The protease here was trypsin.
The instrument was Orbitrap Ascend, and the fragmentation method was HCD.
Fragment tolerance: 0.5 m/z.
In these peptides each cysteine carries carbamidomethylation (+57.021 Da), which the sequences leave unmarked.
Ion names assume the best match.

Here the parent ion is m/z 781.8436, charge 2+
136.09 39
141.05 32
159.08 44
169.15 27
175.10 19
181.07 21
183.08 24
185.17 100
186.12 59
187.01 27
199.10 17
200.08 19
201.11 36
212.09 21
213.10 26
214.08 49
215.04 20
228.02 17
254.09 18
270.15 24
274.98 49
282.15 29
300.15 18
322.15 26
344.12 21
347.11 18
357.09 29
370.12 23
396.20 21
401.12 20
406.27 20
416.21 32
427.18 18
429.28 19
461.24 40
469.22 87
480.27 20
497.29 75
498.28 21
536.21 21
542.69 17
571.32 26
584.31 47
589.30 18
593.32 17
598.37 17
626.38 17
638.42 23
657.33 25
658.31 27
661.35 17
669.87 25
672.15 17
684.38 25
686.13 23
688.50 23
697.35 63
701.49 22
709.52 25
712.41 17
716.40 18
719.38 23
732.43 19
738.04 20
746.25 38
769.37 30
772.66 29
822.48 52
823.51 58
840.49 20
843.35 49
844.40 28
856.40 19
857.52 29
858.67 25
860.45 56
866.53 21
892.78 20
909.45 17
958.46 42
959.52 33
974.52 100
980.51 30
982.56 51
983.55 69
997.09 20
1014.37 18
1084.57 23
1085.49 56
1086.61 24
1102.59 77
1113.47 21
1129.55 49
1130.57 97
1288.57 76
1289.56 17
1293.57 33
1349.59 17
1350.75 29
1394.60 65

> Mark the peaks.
{"185.17": "y1", "322.15": "y2", "469.22": "y3", "584.31": "y4", "697.35": "y5", "860.45": "y6", "974.52": "y7", "1102.59": "y8", "1288.57": "y9", "274.98": "b2", "461.24": "b3", "589.30": "b4", "1084.57": "y8-H2O", "571.32": "b4-H2O", "136.09": "imm. Y", "159.08": "imm. W", "1289.56": "y9 iso1"}

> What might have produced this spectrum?
NCWQNYLDFHR[+10.0083] [99%]

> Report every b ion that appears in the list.
b2, b3 and b4.

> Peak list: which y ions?
y1, y2, y3, y4, y5, y6, y7, y8 and y9.

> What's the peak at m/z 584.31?
mz=584.31; ion=y4; description=the last 4 residues (DFHR), charge 1+